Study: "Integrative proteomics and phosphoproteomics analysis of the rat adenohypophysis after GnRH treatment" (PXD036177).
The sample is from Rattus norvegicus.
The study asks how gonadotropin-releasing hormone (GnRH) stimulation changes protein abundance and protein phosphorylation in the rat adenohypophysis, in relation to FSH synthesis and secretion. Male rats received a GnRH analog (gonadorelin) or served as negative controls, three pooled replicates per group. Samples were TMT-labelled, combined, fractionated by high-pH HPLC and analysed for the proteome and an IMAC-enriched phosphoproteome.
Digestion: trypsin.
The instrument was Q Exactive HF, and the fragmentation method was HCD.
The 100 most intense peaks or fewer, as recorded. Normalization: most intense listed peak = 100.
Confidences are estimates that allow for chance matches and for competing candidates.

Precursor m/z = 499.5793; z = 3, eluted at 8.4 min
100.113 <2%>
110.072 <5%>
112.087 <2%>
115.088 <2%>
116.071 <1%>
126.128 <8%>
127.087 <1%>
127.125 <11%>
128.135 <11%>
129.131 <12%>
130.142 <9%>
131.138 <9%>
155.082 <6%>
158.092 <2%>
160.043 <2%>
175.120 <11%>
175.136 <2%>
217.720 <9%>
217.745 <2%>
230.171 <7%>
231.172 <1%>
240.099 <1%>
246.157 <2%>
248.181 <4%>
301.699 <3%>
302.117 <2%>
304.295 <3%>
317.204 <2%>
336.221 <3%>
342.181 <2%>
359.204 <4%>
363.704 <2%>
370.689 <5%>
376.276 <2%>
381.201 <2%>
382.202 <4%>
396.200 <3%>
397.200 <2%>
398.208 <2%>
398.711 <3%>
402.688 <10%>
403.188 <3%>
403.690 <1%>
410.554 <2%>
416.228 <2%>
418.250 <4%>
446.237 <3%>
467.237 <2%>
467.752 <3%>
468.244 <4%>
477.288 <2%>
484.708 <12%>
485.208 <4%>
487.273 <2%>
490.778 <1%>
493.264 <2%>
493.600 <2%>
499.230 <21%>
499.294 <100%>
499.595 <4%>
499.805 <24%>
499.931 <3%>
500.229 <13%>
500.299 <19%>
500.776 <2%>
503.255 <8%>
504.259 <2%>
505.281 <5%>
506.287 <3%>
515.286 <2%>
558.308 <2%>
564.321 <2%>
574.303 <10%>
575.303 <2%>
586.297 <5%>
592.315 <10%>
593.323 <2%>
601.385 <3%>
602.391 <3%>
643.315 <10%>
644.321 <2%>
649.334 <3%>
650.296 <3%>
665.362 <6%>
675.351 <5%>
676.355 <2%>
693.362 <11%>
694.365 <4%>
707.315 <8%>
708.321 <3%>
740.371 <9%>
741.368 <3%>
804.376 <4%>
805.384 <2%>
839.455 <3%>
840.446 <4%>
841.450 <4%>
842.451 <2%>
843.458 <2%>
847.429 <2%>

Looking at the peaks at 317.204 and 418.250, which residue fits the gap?
Observed difference: 101.046. Matching residue: threonine (T). Residue mass: 101.048.

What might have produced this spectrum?
(+229.16)-STSSTPGM(+15.99)GSPSR - confident

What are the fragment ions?
ion	m/z
immonium R-NH3	112.09
reporter	126.13
reporter	127.13
reporter	128.14
reporter	129.13
reporter	130.14
reporter	131.14
y1-NH3	158.09
y1	175.12
tag ion	230.17
tag ion+i	231.17
int. PGM(+15.99)	302.12
b1	317.20
y3-NH3	342.18
y3	359.20
y8-CH4SO²⁺	370.69
y8²⁺	402.69
y8²⁺+i	403.19
y8²⁺+2i	403.69
b2	418.25
y4	446.24
a3	477.29
b3-H2O	487.27
y5	503.26
y5+i	504.26
b3	505.28
b3+i	506.29
a4	564.32
b4-H2O	574.30
b4-H2O+i	575.30
y6-CH4SO	586.30
b4	592.32
b4+i	593.32
y7-CH4SO	643.32
y7-CH4SO+i	644.32
y6	650.30
b5-H2O	675.35
b5-H2O+i	676.36
b5	693.36
b5+i	694.37
y7	707.32
y7+i	708.32
y8-CH4SO	740.37
y8	804.38
y8+i	805.38
b7	847.43

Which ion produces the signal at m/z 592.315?
The peak at m/z 592.315 is assigned to b4, which represents the first 4 residues (STSS), charge 1+.

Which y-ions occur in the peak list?
y1, y3, y4, y5, y6, y7 and y8.

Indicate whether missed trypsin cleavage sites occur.
There are none.